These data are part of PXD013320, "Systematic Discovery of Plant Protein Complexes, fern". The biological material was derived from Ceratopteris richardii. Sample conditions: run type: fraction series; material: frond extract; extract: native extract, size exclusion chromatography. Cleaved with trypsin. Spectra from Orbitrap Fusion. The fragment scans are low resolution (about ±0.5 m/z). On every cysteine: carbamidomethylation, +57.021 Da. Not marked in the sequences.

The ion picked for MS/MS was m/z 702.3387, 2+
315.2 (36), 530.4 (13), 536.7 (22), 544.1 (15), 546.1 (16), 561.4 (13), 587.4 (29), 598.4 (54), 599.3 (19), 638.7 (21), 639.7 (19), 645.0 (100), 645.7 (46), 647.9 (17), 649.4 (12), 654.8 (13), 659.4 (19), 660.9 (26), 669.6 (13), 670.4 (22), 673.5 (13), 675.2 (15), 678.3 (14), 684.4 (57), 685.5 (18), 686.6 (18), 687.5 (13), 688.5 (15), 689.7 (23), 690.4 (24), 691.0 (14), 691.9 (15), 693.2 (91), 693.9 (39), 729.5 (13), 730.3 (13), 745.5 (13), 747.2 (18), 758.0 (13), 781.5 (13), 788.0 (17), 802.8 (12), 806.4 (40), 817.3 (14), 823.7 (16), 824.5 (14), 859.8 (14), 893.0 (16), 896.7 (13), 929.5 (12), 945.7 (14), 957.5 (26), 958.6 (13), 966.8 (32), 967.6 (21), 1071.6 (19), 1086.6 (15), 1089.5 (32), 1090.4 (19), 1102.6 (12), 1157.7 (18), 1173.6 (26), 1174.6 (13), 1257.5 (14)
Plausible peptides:
#1 MVAEDLM[+15.9949]PWPAK 0.70
#2 M[+15.9949]VAEDLMPWPAK 0.25
From protein: UTP--glucose-1-phosphate uridylyltransferase (KP509_39G026800, A0A8T2PZY5)
Species: Ceratopteris richardii
Precursor neutral mass: 1402.663 Da
Fragment assignments under the best match: 315.2 y3, 598.4 y5, 745.5 y6, 1102.6 y9, 1173.6 y10, 587.4 y10(2+), 546.1 b5, 659.4 b6, 806.4 b7, 1089.5 b9, 1257.5 b11, 693.2 prec-18(2+), 599.3 y5 M+1, 1090.4 b9 M+1, 1174.6 y10 M+1